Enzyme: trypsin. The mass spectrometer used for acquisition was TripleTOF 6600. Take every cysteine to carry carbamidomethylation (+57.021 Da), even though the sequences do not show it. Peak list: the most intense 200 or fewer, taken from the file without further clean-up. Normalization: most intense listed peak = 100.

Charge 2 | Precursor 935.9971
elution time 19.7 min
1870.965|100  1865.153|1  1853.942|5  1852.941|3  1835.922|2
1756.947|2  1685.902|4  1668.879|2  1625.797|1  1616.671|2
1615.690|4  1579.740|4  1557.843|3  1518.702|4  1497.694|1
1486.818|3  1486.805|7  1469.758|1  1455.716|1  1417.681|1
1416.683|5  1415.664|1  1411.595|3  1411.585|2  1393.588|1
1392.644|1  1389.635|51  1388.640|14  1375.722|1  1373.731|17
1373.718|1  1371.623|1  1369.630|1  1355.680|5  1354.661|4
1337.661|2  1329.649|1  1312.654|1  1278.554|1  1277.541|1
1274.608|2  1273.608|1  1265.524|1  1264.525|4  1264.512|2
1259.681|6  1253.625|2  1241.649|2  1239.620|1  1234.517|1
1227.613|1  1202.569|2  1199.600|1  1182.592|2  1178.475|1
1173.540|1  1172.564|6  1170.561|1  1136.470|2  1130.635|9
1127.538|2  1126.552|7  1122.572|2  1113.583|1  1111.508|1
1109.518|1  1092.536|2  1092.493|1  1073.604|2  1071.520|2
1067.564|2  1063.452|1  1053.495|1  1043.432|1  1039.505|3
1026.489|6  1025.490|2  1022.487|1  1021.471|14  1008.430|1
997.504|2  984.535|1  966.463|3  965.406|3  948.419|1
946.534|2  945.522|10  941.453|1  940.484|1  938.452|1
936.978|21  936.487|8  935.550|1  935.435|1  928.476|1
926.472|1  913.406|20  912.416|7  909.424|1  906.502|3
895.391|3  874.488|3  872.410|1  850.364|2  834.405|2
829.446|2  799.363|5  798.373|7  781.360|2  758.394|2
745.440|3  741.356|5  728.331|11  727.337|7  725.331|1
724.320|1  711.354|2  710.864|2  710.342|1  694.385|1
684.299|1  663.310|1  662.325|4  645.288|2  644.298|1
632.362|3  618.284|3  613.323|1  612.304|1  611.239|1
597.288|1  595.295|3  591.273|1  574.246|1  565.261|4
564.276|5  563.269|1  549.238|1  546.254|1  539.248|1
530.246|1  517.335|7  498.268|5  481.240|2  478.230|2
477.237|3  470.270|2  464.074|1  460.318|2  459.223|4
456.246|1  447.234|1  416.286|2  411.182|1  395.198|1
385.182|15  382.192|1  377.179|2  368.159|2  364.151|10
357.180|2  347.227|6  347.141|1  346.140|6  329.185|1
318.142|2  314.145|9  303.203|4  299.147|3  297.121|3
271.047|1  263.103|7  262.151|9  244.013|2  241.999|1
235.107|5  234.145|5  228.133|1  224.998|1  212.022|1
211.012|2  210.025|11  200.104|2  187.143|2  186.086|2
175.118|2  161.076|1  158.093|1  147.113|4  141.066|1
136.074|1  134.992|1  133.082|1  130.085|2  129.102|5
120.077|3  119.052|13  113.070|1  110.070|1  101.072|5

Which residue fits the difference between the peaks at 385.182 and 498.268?
The residue mass of leucine or isoleucine (L/I) is 113.084, which matches the gap of 113.086.

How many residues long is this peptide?
Residues: 18.

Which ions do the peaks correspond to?
101.072 immonium Q; 129.102 y1-H2O; 130.085 y1-NH3; 147.113 y1; 158.093 a2; 186.086 b2; 297.121 b3-NH3; 303.203 y3; 314.145 b3; 368.159 b4-NH3; 385.182 b4; 416.286 y4; 470.270 a5; 481.240 b5-NH3; 498.268 b5; 517.335 y5; 612.304 b6; 632.362 y6; 724.320 b7-NH3; 741.356 b7; 745.440 y7; 798.373 b8; 874.488 y8; 926.472 b9; 945.522 y9; 997.504 b10; 1073.604 y10; 1109.518 b11-NH3; 1126.552 b11; 1130.635 y11; 1239.620 b12; 1259.681 y12; 1354.661 b13; 1373.731 y13; 1455.716 b14; 1486.805 y14; 1557.843 y15; 1625.797 b16; 1668.879 y16-NH3; 1685.902 y16; 1756.947 y17

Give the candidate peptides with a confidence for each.
NAQAINEGKAELDTLGVK [very strong]

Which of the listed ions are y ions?
y1, y3, y4, y5, y6, y7, y8, y9, y10, y11, y12, y13, y14, y15, y16 and y17.

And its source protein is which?
Periplasmic oligopeptide-binding protein OppA (BM74_14520, A0A437SKD8), residues 159 to 176; number of other genes with the same peptide: 7.

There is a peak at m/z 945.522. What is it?
m/z 945.522 corresponds to y9, i.e. the last 9 residues (AELDTLGVK), charge 1+.

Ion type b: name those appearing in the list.
b2, b3, b4, b5, b6, b7, b8, b9, b10, b11, b12, b13, b14 and b16.